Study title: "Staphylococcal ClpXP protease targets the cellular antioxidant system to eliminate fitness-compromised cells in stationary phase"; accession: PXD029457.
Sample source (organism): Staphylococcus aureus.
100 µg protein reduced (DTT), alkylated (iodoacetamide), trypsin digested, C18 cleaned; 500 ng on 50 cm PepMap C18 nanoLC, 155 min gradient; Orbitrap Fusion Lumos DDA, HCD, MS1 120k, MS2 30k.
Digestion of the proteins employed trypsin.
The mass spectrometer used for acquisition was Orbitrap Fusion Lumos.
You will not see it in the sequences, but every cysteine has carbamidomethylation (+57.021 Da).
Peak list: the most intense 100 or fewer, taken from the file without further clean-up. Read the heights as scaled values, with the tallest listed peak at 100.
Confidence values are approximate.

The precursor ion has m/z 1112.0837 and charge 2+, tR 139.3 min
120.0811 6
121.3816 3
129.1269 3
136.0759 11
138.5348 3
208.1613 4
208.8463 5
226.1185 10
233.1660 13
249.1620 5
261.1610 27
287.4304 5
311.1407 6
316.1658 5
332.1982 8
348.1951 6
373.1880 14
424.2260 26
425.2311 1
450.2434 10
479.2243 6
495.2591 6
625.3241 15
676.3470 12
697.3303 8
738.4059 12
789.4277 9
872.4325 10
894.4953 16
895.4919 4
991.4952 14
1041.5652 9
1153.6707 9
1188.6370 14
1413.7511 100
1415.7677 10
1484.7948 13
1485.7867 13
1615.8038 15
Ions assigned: y5+ at 625.3241, y6+ at 738.4059, y8+ at 894.4953, y9+ at 1041.5652, y10+ at 1188.6370, y12+ at 1413.7511, y13+ at 1484.7948, b2+ at 261.1610, b3+ at 424.2260, b13+ at 1485.7867, a2+ at 233.1660, int PQ at 226.1185, int FY at 311.1407, int YLA at 348.1951, int PQF at 373.1880, int PQFFGV at 676.3470, F immonium at 120.0811, Y immonium at 136.0759, b3+ isotope at 425.2311, y8+ isotope at 895.4919
Proposed peptide: LFYLAMAPQFFGVISDYLK 99%
Mods: none | Calculated mass: 2222.1486 Da | Bond coverage: 9 of 18 | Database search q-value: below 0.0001 | Precursor neutral mass: 2222.153 Da | Order taken from the database: L1-F2, L4-M6, P8-Q9, G12-V13, S15-K19